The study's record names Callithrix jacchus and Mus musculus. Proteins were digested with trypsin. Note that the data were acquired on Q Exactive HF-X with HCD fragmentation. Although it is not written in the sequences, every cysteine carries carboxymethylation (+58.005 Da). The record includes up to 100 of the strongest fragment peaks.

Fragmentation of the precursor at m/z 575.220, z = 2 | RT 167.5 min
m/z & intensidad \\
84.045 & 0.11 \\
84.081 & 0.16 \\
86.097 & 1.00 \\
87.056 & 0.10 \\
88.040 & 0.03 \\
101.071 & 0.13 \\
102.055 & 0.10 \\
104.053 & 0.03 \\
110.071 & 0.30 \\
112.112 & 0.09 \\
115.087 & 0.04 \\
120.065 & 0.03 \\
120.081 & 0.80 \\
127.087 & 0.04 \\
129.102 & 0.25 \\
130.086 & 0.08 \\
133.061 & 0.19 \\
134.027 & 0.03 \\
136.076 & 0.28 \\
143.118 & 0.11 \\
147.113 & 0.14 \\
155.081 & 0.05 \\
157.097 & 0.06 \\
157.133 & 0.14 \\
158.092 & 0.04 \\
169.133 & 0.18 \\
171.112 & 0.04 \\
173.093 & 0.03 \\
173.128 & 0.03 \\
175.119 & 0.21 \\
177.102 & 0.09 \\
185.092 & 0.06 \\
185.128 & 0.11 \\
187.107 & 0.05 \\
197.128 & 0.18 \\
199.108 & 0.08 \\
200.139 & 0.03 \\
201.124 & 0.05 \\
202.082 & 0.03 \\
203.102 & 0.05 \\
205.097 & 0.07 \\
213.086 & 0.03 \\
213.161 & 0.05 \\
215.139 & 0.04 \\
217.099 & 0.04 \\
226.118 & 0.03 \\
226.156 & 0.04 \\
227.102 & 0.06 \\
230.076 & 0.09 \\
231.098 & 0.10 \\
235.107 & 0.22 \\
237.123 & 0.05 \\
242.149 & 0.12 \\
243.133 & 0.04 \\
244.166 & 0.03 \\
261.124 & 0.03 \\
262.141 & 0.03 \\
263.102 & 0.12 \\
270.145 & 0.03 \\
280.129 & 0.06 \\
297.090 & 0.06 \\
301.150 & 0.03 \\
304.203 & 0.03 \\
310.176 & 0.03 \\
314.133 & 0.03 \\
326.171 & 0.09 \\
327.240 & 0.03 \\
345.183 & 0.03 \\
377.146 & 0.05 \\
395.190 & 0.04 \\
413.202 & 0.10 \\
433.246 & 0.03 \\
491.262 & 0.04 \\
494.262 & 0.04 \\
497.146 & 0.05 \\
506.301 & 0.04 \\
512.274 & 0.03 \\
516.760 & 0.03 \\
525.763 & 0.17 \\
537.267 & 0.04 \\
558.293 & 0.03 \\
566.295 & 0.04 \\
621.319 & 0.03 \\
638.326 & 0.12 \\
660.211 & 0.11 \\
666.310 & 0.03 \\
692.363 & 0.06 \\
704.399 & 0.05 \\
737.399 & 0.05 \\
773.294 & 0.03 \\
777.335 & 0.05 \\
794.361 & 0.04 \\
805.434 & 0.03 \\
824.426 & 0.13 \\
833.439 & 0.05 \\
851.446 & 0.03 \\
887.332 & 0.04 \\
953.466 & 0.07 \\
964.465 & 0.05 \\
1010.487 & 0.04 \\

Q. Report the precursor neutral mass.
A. The expression (m/z − 1.00728) × 2 evaluates to 1148.425 Da.

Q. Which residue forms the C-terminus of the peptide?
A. Arginine, written R.

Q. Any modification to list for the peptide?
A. None.

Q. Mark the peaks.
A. immonium L/I 86.097 | immonium N 87.056 | immonium D 88.040 | immonium F 120.081 | immonium Y 136.076 | y1-NH3 158.092 | y1 175.119 | a2 235.107 | b2 263.102 | b3 377.146 | y3 497.146 | y4 660.211 | y5 773.294 | y6 887.332

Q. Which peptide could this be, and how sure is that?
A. FDNLYCCR
Conf.: 99%

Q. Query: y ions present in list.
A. y1, y3, y4, y5 and y6.